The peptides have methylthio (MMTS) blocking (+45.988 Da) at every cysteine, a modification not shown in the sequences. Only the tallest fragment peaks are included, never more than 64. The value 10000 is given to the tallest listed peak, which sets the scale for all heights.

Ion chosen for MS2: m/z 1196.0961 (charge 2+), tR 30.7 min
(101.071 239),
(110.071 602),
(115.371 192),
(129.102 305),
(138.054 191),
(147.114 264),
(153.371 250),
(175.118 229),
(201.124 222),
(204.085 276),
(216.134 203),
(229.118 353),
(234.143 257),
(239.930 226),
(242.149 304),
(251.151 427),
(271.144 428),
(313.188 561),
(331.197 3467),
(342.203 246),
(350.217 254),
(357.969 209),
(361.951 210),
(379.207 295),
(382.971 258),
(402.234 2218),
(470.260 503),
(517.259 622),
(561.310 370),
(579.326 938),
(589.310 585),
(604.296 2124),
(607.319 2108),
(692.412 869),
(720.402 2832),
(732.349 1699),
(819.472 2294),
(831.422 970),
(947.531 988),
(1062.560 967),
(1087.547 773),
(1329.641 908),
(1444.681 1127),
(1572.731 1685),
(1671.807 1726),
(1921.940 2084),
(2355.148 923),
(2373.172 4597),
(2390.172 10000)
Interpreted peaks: y1+ +K (147.114); y2+ +S (234.143); y3+ +P (331.197); y4+ +A (402.234); y5+ +D (517.259); y6+ +S (604.296); y7+ +Q (732.349); y8+ +V (831.422); y10+ +QQ (1087.547); y12+ +NQ (1329.641); y13+ +N[Deamidated] (1444.681); y14+ +Q (1572.731); y15+ +V (1671.807); y17+ +HL (1921.940); b2+ +EV (229.118); b3+ +L (342.203); b4+ +Q (470.260); b5+ +H (607.319); b6+ +L (720.402); b7+ +V (819.472); b8+ +Q (947.531); b9+ +N[Deamidated] (1062.560); y1-H2O+ (129.102); y2-H2O+ (216.134); y3-H2O+ (313.188); b5-H2O+ (589.310); a2+ (201.124); a5+ (579.326); a6+ (692.412); internal LQ (242.149); internal HL (251.151); internal HLV (350.217); internal LQH (379.207); immonium Q (101.071); immonium H (110.071)
Best match: EVLQHLVQN[Deamidated]NQQQVQSDAPSK (very high)
PTMs: deamidation on N9 | Calculated mass: 2390.1826 Da | Error: -2.1 ppm | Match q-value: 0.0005 | Observed mass: 2390.178 Da | Stretches of unproven order: E1-V2, N10-Q11

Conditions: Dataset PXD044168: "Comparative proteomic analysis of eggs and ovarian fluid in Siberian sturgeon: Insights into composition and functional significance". The sample analysed here came from Acipenser baerii. The digesting enzyme was trypsin. Run on Orbitrap Exploris 480.